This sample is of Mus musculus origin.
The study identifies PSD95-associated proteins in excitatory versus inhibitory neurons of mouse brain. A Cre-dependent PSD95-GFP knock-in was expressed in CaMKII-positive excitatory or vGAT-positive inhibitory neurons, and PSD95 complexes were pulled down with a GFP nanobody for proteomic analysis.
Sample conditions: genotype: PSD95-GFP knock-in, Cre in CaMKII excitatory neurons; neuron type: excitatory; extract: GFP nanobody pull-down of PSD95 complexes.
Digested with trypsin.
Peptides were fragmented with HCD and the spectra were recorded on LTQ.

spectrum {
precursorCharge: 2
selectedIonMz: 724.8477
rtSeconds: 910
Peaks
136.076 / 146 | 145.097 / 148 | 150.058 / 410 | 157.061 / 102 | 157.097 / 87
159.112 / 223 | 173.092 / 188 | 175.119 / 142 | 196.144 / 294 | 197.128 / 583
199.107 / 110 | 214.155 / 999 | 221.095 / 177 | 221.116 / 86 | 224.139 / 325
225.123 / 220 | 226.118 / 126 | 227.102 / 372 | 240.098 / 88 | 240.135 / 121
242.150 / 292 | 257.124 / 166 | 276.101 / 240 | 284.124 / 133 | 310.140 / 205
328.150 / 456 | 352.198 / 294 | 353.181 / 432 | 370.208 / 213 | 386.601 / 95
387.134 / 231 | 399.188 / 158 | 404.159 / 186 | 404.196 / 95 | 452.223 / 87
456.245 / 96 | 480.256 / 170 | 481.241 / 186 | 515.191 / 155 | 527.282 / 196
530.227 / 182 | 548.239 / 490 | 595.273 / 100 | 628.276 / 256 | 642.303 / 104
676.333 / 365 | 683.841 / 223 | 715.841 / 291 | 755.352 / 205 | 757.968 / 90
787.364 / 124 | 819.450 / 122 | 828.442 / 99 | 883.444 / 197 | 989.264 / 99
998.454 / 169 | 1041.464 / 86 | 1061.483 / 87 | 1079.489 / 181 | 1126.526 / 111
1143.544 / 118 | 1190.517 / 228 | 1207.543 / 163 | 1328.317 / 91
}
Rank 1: QIQQM(+15.99)QKPETAM 99%
PTMs: oxidation on M5 | Elemental formula: C59H101N17O21S2 | Monoisotopic mass: 1447.6799 Da | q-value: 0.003 | Source protein: Protein FAM81A (Fam81a, Q3UXZ6) | Residues: 353-364 | Protein's organism: Mus musculus | Measured neutral mass: 1447.681 Da | Order not shown by the fragments: Q1-I2, Q4-Q6, P8-T10
Interpreted peaks: 214.16 [a2], 548.24 [y5], 328.15 [internal PET], 353.18 [b3-NH3], 150.06 [y1], 227.10 [internal PE], 676.33 [y6], 224.14 [b2-H2O], 352.20 [b3-H2O], 242.15 [b2], 715.84 [parent-H2O^2], 628.28 [b5-NH3], 276.10 [internal QM(+15.99)], 1190.52 [y10-NH3], 225.12 [b2-NH3], 370.21 [b3], 755.35 [b6-H2O], 310.14 [internal PET-H2O], 883.44 [b7-H2O], 173.09 [internal TA], 404.16 [internal QQM(+15.99)], 481.24 [b4-NH3], 530.23 [y5-H2O], 1079.49 [y9], 221.10 [y2], 480.26 [b4-H2O], 257.12 [internal QQ], 1207.54 [y10], 399.19 [internal PETA], 145.10 [internal TA-CO], 787.36 [y7-NH3], 1143.54 [y10-CH4SO], 199.11 [internal PE-CO], 595.27 [y10-H2O^2], 456.25 [internal KPET], 404.20 [internal M(+15.99)QK], 1061.48 [y9-H2O]